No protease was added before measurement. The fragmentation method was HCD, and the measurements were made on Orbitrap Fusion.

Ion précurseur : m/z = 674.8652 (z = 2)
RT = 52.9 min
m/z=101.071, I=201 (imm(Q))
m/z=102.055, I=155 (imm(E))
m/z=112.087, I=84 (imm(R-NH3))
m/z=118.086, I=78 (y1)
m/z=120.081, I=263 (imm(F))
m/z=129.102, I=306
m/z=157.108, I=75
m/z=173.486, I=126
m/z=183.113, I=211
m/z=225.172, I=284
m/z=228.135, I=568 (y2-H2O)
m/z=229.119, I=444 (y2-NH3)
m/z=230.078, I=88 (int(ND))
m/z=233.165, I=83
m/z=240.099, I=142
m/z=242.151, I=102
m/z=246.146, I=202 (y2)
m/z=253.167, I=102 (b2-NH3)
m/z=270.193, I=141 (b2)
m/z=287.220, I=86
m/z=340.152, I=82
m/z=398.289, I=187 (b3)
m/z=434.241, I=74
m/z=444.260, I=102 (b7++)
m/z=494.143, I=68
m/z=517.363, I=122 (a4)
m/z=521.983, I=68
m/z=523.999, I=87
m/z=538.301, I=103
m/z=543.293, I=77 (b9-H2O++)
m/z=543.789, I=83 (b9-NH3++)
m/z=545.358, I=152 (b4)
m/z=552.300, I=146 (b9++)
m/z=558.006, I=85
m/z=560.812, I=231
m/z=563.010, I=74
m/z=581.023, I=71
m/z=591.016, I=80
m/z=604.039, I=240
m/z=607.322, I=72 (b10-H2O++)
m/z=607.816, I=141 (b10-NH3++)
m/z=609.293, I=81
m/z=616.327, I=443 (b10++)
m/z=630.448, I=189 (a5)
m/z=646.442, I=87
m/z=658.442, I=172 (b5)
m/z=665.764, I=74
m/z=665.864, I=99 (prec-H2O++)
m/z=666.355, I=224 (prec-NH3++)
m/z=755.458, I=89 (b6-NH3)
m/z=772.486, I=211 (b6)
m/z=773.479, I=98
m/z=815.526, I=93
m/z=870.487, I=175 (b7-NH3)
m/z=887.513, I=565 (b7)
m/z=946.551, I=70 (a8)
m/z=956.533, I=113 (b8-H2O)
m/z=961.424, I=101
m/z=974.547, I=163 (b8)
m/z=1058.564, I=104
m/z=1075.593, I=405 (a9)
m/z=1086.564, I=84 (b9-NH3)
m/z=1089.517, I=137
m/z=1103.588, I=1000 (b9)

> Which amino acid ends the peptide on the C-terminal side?
V, that is, valine.

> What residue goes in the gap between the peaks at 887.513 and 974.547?
That is a gap of 87.034, so it matches serine (S) (residue mass 87.032).

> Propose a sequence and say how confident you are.
RLKFLNDSEQV, almost certain